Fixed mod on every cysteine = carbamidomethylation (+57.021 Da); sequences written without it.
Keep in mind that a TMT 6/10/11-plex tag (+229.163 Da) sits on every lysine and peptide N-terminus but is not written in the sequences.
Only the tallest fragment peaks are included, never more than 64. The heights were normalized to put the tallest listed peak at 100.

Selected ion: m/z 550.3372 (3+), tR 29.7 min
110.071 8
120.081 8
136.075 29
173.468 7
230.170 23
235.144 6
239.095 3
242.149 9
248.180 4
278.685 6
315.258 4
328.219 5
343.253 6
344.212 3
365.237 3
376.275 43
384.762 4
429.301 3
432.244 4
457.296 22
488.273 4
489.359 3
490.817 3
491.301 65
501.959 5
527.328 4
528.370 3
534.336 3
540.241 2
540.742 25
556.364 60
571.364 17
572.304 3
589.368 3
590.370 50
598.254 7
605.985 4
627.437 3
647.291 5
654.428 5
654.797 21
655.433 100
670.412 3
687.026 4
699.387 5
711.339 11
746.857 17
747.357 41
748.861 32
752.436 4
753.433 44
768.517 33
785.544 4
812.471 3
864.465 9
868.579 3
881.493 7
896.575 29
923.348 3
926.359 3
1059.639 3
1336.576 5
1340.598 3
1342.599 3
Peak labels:
136.075,imm. Y
230.170,intact tag
242.149,int LQ
344.212,b1
376.275,y1
429.301,a2
432.244,y5-18^2
457.296,b2
491.301,y2
528.370,a3
556.364,b3
590.370,y3
627.437,a4
655.433,b4
753.433,y4
768.517,b5
864.465,y5-17
868.579,a6
881.493,y5
896.575,b6
1059.639,b7
Leading candidate: NLVVLQYVDK
Confidence: secure, 99%
Modifications: only the fixed ones
Monoisotopic mass: 1647.9965 Da
Explained intensity: 63%
Protein: DNA-directed RNA polymerase-like protein (CTHT_0037150, G0S7V7)
Position in protein: 37-46
Organism: Chaetomium thermophilum
Precursor neutral mass: 1647.990 Da

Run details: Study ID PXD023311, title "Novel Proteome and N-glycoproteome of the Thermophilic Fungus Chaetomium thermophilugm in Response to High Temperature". Derived from Thermochaetoides thermophila. Experimental condition: strain: CGMCC 3.17990; material: mycelium; medium: CCM medium; time: 3 days growth; temperature: 30, 50 and 55 °C mixed in one TMT set; fraction: 16. Digested with trypsin. For these measurements the instrument was Q Exactive Plus and fragmentation was done by HCD.